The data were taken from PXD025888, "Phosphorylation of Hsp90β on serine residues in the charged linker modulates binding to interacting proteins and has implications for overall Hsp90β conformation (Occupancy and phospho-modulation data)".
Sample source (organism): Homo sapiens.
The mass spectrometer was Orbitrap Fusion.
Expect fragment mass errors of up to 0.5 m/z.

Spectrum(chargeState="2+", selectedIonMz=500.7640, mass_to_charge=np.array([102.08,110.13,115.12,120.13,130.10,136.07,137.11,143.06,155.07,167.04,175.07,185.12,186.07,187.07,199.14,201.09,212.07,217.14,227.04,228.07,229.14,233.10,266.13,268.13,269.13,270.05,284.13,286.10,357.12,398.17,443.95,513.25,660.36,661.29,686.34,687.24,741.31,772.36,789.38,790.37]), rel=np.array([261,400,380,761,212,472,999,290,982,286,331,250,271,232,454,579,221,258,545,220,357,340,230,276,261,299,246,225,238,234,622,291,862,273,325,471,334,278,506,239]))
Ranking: {"GGPEFSSALK[+8.0142]": "99%"}
Mods: a heavy SILAC label on K10
Chemical formula: C38[13C]6H69N9[15N]2O15
Theoretical neutral mass: 999.5117 Da
Precursor mass error: +1.8 ppm
Share of listed intensity explained: 44%
Bonds covered: 6 of 9
Organism: Homo sapiens
Precursor neutral mass: 999.513 Da
Order not fixed by the main ion series: S6-A8
Fragment matches:
b2	115.12
imm(F)	120.13
y1-H2O	137.11
y1	155.07
b3	212.07
y2	268.13
y8++	443.95
y5	513.25
y6	660.36
y6 13C	661.29
y7-NH3	772.36
y7	789.38
y7 13C	790.37